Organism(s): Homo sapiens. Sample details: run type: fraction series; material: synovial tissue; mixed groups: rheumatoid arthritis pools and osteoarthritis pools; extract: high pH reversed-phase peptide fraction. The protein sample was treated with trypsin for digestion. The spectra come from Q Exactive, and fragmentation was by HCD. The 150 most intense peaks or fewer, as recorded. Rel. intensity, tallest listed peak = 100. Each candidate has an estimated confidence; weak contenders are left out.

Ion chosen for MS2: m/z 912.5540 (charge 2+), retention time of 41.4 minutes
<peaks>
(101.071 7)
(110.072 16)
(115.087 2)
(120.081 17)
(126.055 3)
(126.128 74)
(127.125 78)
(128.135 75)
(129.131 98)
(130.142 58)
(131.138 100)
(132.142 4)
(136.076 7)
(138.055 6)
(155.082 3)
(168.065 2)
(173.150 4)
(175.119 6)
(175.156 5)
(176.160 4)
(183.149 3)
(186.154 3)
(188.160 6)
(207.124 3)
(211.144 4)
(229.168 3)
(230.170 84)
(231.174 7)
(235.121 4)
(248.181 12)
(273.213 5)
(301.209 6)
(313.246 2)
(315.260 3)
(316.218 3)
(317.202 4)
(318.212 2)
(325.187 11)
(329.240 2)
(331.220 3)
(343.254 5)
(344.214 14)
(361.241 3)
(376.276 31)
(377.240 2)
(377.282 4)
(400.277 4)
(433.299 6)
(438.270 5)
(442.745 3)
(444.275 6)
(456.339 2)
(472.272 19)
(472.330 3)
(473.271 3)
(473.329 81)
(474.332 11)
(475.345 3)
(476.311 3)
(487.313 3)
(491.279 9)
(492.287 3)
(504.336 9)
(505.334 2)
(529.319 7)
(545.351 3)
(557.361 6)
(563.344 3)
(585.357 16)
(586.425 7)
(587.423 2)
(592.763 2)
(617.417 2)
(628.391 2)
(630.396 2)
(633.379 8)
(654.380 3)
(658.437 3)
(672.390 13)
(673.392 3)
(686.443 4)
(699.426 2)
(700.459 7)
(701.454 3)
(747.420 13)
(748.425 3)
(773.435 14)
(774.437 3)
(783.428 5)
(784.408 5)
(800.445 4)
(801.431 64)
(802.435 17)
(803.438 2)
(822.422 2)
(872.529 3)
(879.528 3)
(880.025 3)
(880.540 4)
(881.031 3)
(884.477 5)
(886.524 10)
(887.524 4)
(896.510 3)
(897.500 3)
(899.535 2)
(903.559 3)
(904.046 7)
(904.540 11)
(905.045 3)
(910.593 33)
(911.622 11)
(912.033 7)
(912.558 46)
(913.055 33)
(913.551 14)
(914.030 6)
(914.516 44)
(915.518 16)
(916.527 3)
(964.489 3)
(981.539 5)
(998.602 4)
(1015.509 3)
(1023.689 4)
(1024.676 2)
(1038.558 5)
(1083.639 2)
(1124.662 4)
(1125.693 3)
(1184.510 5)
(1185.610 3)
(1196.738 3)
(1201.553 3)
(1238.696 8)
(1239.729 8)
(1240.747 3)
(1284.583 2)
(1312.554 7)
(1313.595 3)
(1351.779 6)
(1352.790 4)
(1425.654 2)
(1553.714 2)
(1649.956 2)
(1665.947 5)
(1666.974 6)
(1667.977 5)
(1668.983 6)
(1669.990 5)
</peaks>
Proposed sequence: (tmt)-NQLSEIPLNLPK(tmt) (99%)
Chemical formula: C77[13C]8H144N18[15N]2O23
Precursor error: +0.7 ppm
Share of listed intensity explained: 74%
Backbone bonds with an ion: 10 of 11
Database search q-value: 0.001
Stretches of unproven order: P7-L8
Fragment assignments:
ion	m/z
Q immonium	101.071
reporter	126.128
reporter	127.125
reporter	128.135
reporter	129.131
reporter	130.142
reporter	131.138
reporter isotope	132.142
int(IP-CO)	183.149
int(IP)	211.144
tag ion	230.170
tag ion isotope	231.174
a1+	316.218
int(PLN)	325.187
b1+	344.214
y1+	376.276
y1+ isotope	377.282
int(IPLN)	438.270
a2+	444.275
b2+	472.272
b2+ isotope	473.271
y2+	473.329
y2+ isotope	474.332
a3+	557.361
b3+	585.357
b4-H2O+	654.380
b4+	672.390
b4+ isotope	673.392
y4+	700.459
a5+	773.435
a5+ isotope	774.437
b5-H2O+	783.428
b5-NH3+	784.408
b5+	801.431
b5+ isotope	802.435
b5+ 2nd isotope	803.438
a6+	886.524
a6+ isotope	887.524
b6-H2O+	896.510
prec-NH3++	904.046
prec-NH3++ isotope	904.540
prec-NH3++ 2nd isotope	905.045
y6+	910.593
prec++	912.558
prec++ isotope	913.055
prec++ 2nd isotope	913.551
b6+	914.516
b6+ isotope	915.518
b6+ 2nd isotope	916.527
b8+	1124.662
b9+	1238.696
b10+	1351.779
b10+ isotope	1352.790